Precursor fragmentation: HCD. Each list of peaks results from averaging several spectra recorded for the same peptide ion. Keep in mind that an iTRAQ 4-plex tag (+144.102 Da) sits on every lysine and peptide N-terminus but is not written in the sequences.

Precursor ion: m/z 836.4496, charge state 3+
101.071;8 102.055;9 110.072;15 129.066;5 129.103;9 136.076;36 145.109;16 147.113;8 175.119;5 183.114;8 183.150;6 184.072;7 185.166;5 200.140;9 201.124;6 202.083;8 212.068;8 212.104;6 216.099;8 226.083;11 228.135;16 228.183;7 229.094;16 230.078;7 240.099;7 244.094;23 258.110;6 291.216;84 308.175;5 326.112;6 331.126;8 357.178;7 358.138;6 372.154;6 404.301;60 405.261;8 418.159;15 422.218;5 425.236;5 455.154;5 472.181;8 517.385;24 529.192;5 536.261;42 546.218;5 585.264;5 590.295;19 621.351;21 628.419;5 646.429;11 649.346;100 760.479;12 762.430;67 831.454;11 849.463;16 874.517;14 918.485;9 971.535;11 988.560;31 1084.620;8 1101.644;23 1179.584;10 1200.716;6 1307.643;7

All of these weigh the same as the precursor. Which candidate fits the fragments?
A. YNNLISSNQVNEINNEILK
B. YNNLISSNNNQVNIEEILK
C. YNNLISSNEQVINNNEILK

The peptide is YNNLISSNEQVINNNEILK (C). b and y ions matched to peaks: 12 for A, 11 for B and 17 for C.

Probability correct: 99%
What each peak is: [(649.346, "b4"), (291.216, "y1"), (762.430, "b5"), (404.301, "y2"), (536.261, "b3"), (136.076, "imm Y"), (988.560, "y7"), (517.385, "y3"), (244.094, "int(NE)"), (1101.644, "y8"), (621.351, "a4"), (849.463, "b6"), (145.109, "cleaved tag"), (228.135, "int(NL)"), (229.094, "int(NN)"), (418.159, "int(SSNE)"), (874.517, "y6"), (760.479, "y5"), (831.454, "b6-18"), (971.535, "y7-17"), (646.429, "y4"), (226.083, "int(NE-18)"), (1179.584, "b9"), (102.055, "imm E"), (200.140, "int(NL-28)"), (918.485, "b7-18"), (216.099, "int(NE-28)"), (331.126, "int(SNE)"), (472.181, "int(NNNE)"), (101.071, "imm Q"), (183.114, "int(IS-18)"), (202.083, "int(SN)"), (1084.620, "y8-17"), (1307.643, "b10"), (240.099, "int(EQ-18)"), (184.072, "int(SN-18)"), (357.178, "int(EQV)"), (358.138, "int(NNE)"), (1200.716, "y9"), (372.154, "int(NEQ)"), (201.124, "int(IS)"), (258.110, "int(EQ)"), (422.218, "b2"), (628.419, "y4-18"), (308.175, "b1")]